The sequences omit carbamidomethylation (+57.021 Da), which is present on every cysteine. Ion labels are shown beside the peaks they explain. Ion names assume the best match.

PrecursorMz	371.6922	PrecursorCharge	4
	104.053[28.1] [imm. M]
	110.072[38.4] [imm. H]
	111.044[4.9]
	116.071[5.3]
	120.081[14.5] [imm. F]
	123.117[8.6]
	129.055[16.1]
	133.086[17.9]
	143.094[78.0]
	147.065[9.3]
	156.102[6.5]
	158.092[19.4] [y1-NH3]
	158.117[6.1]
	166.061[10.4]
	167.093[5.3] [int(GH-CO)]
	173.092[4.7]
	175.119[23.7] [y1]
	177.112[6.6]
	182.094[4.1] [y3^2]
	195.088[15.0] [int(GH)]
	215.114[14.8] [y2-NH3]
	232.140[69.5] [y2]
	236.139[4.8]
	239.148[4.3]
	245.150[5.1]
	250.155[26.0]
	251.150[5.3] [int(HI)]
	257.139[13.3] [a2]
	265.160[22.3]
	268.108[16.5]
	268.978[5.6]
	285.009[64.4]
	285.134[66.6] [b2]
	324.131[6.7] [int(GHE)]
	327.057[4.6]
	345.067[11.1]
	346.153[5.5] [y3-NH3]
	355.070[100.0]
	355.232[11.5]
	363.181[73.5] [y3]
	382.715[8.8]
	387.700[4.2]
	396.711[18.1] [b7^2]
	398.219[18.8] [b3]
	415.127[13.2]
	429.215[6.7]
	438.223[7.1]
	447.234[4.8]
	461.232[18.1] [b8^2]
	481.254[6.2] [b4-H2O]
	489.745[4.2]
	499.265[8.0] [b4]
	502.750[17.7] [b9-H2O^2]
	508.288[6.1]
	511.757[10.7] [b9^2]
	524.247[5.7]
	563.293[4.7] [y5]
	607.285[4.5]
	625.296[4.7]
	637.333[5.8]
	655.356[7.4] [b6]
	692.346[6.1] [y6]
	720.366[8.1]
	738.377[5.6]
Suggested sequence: FHITVGHETVMGR
Chance of being right: 99%
Molecular formula: C65H102N20O18S; Monoisotopic mass: 1482.7402 Da; Precursor error: -0.3 ppm; Share of listed intensity explained: 49%; Cleavages seen: 10 of 12; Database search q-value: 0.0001; Source protein: Selenocysteine-specific elongation factor (Eefsec, Q9JHW4); Protein positions: 321-333; Stretches of unproven order: F1-H2, V5-G6

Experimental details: The sample comes from Mus musculus. Experimental condition: strain: B16F10; material: cells; genotype: stable expression of TurboID-MFN2; extract: streptavidin pull-down of biotinylated proteins. The enzyme used for digestion was trypsin. Tandem mass spectra were obtained on Q Exactive by means of HCD fragmentation.